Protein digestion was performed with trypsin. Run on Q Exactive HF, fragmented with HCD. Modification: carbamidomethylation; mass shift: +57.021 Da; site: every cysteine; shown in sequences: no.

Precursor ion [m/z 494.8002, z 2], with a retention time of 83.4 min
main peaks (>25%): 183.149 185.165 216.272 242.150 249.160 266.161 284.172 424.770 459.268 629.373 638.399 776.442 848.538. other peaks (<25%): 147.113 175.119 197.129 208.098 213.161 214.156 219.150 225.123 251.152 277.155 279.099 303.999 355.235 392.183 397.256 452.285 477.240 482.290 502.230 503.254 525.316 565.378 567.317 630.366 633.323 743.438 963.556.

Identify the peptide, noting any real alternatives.
LVFGILNGR
How sure: 99%

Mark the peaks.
{"y1": 175.12, "a2": 185.17, "b2": 213.16, "y4": 459.27, "y6": 629.37, "y7": 776.44}
Likely also present: IQLYDPILQIHK (3+, m/z 494.29): y1 147.11, b2 242.15, y2 284.17, b3 355.24, y3 397.26, y4 525.32, b5 633.32, y5 638.40, y7 848.54